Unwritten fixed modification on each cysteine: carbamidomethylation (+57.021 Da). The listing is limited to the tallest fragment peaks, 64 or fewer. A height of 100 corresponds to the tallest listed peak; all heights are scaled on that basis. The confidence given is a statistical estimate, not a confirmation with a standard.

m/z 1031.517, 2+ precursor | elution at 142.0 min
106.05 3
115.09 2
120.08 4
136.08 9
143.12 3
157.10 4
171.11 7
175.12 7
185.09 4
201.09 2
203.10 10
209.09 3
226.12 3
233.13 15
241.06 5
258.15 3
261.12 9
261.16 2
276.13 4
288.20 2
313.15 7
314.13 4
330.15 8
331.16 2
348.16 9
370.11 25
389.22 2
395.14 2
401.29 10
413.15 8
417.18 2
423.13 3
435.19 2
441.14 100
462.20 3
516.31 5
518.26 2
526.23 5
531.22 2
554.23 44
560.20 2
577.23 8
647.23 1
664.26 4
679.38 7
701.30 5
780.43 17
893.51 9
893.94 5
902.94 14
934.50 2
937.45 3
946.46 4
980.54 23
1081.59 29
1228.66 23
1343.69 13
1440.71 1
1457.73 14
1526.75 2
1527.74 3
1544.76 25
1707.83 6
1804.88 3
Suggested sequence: VASPYSNDFTSLTYDLIR
Reliability: very high, 99%
Modifications: none | Elemental formula: C93H140N22O31 | Backbone bonds with an ion: 16 of 17 | Order taken from the database: V1-A2
Labelled peaks: 175.12 y1; 288.20 y2; 401.29 y3; 516.31 y4; 679.38 y5; 780.43 y6; 893.51 y7; 980.54 y8; 1081.59 y9; 1228.66 y10; 1343.69 y11; 1457.73 y12; 1544.76 y13; 1707.83 y14; 1804.88 y15; 902.94 y15^2; 946.46 y16^2; 171.11 b2; 258.15 b3; 518.26 b5; 1440.71 y12-NH3; 1526.75 y13-H2O; 1527.74 y13-NH3; 893.94 y15-H2O^2; 937.45 y16-H2O^2; 143.12 a2; 157.10 internal SP-CO; 185.09 internal SP; 233.13 internal PY-CO; 261.12 internal PY; 330.15 internal SPY-H2O; 348.16 internal SPY; 435.19 internal SPYS; 462.20 internal PYSN; 577.23 internal PYSND; 120.08 immonium F; 136.08 immonium Y

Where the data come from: The biological material was derived from Homo sapiens. Sample conditions: material: stimulated saliva; extract: LysC and trypsin digest; method: nano-LC C18 reversed phase, Q Exactive HF, top12 DDA HCD. Fragmentation method: HCD.